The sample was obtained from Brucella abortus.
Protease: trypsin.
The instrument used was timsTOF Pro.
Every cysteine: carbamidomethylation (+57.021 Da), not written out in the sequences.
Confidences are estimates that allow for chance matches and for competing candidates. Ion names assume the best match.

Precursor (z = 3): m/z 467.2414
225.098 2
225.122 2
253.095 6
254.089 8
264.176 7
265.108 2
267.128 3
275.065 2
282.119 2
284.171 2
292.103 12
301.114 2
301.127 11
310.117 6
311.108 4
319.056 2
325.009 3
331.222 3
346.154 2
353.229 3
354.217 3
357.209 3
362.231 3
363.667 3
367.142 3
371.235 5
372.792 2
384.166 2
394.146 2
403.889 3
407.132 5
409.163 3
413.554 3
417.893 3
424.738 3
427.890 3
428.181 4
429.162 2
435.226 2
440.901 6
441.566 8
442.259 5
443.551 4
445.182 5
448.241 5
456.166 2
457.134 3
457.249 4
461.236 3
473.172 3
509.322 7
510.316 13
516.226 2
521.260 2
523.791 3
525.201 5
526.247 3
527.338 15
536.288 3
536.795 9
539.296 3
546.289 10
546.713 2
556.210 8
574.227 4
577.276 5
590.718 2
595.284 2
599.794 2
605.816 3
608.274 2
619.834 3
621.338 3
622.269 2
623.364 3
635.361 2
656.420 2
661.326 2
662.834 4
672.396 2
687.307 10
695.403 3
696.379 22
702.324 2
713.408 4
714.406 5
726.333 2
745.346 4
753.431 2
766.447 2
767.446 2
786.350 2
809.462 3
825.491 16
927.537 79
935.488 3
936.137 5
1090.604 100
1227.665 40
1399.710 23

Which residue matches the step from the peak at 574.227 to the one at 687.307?
The residue mass of leucine or isoleucine (L/I) is 113.084, which matches the gap of 113.080.

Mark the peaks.
331.222 (y2), 527.338 (y4), 264.176 (y4++), 713.408 (y6), 357.209 (y6++), 927.537 (y8), 1090.604 (y9), 1227.665 (y10), 310.117 (b3), 473.172 (b4), 574.227 (b5), 687.307 (b6), 510.316 (y4-NH3), 695.403 (y6-H2O), 696.379 (y6-NH3), 809.462 (y7-NH3), 536.795 (y9-H2O++), 605.816 (y10-NH3++), 662.834 (y11-H2O++), 292.103 (b3-H2O), 556.210 (b5-H2O), 726.333 (b7-H2O), 363.667 (b7-H2O++), 428.181 (b8-H2O++), 526.247 (b10-H2O++), 282.119 (a3), 445.182 (a4), 461.236 (precursor-H2O+++), 1399.710 (precursor), 225.098 (internal DH-CO), 253.095 (internal DH), 353.229 (internal PVR), 435.226 (internal YTLG)

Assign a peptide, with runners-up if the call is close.
GDHYTLGEPVRR [almost certain]